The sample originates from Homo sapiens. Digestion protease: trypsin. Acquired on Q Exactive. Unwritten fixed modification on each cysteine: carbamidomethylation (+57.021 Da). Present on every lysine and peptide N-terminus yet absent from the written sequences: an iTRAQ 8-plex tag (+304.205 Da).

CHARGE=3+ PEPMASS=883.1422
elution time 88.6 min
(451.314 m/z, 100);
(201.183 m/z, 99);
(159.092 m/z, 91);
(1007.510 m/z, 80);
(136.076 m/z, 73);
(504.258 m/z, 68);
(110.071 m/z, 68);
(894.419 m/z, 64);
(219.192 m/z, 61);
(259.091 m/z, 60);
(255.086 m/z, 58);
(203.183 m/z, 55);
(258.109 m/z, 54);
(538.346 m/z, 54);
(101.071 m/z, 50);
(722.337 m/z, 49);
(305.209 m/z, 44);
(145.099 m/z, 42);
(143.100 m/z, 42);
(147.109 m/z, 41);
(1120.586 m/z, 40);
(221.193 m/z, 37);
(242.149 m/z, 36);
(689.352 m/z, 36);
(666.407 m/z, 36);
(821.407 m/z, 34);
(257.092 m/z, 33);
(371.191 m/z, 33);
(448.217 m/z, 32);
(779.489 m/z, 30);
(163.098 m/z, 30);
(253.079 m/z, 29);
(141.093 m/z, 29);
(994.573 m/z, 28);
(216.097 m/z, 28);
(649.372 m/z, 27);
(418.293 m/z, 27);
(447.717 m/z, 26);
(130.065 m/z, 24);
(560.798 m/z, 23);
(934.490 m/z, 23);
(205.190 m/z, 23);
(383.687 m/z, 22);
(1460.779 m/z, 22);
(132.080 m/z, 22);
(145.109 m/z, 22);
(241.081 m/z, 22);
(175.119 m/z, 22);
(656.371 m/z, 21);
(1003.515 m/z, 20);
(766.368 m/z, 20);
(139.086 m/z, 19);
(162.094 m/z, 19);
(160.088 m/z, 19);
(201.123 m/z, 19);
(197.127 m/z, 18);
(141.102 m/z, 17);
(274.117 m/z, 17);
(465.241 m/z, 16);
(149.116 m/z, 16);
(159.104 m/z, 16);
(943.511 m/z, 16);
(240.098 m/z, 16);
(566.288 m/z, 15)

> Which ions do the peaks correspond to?
Q immonium = 101.071 | Y immonium = 136.076 | whole tag = 305.209 | EQI internal = 371.191 | y1 = 451.314 | y2 = 538.346 | b2 = 566.288 | y3-NH3 = 649.372 | y3 = 666.407 | b4 = 766.368 | y4 = 779.489 | b5 = 894.419 | b6-CH4SO = 943.511 | y6 = 994.573 | b6 = 1007.510 | b7 = 1120.586

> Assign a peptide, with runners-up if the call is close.
NM(ox)AEQIIQEIYSQIQSK
Estimated confidence: very strong
Also possible: -

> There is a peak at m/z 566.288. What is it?
What appears at m/z 566.288 is b2, namely the first 2 residues (NM), charge 1+.